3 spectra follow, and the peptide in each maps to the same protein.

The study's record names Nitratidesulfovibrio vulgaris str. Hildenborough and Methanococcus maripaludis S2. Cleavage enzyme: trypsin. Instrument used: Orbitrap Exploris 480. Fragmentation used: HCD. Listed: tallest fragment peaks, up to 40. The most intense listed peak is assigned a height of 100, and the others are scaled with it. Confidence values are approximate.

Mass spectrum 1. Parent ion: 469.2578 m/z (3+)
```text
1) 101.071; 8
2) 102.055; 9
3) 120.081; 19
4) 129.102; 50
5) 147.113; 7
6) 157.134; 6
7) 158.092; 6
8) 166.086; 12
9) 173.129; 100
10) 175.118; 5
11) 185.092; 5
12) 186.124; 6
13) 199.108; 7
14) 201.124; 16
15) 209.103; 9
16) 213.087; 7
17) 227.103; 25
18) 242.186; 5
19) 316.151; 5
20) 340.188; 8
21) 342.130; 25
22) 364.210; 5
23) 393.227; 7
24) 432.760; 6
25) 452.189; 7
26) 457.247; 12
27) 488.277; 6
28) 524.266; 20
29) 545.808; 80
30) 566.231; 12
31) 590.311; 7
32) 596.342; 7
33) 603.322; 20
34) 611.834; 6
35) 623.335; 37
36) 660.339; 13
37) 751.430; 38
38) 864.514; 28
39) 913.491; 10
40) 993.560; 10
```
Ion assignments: 102.055 imm. E, 120.081 imm. F, 158.092 y1-NH3, 173.129 a2, 175.118 y1, 185.092 internal DP-CO, 199.108 internal PE-CO, 201.124 b2, 213.087 internal DP, 227.103 internal PE, 242.186 internal IK, 316.151 b3, 340.188 internal PEI, 342.130 internal DPE, 364.210 y9^3, 393.227 y3, 432.760 y7^2, 488.277 y8-H2O^2, 524.266 y4, 545.808 y9^2, 603.322 y10^2, 623.335 y5, 751.430 y6, 864.514 y7, 993.560 y8
First choice: TVDPEIKVMFAR (99%)

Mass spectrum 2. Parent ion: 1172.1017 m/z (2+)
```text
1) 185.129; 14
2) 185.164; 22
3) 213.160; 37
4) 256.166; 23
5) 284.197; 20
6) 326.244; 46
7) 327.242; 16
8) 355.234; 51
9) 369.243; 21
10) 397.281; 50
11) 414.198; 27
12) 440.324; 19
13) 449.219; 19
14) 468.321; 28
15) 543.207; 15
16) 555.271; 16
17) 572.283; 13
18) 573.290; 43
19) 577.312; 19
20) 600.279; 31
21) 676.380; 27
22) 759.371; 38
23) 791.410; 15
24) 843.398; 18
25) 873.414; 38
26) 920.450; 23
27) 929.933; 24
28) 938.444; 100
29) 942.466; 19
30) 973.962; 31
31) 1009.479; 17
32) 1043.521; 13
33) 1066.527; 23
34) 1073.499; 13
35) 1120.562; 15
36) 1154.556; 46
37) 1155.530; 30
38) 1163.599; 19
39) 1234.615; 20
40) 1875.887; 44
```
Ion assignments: 185.129 internal LA, 185.164 a2, 213.160 b2, 256.166 internal LAA, 284.197 internal VLA, 326.244 b3, 355.234 internal VLAA, 397.281 b4, 440.324 a5, 449.219 y4, 468.321 b5, 543.207 internal PENSD, 577.312 y5, 676.380 y6, 759.371 y14-H2O^2, 791.410 y7, 920.450 y8, 929.933 y17-NH3^2, 938.444 y17^2, 973.962 y18^2, 1009.479 y19^2, 1120.562 y10, 1234.615 y11, 1875.887 y17
First choice: LVLAAPENSDVNSIEDVKNGMK (99%)

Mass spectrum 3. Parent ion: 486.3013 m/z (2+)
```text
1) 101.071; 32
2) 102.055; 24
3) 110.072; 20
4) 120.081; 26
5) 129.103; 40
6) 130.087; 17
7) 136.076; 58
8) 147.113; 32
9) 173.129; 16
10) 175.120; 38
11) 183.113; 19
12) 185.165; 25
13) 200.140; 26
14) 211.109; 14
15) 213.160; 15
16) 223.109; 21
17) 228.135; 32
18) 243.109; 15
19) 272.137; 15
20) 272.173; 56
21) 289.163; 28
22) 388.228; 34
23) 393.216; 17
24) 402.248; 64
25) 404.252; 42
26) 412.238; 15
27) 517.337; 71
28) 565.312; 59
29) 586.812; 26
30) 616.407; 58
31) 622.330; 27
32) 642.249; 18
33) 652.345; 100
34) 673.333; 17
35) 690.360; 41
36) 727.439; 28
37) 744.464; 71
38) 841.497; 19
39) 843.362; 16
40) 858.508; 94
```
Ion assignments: 101.071 imm. Q, 129.103 y1-H2O, 130.087 y1-NH3, 147.113 y1, 200.140 a2, 211.109 b2-NH3, 228.135 b2, 404.252 y4, 517.337 y5, 616.407 y6, 727.439 y7-NH3, 744.464 y7, 858.508 y8
First choice: INQVLSGIK (99%)
Probably co-isolated: KRFEELSYLNR, charge 3, m/z 485.60; its peaks: 175.120 y1, 289.163 y2, 402.248 y3, 565.312 y4, 652.345 y5, 690.360 b5

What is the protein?
ATP phosphoribosyltransferase (hisG, P60807, Methanococcus maripaludis).

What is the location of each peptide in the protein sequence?
TVDPEIKVMFAR (38-49), LVLAAPENSDVNSIEDVKNGMK (94-115), INQVLSGIK (200-208).

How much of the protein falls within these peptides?
43 of 288 amino acid residues (15%).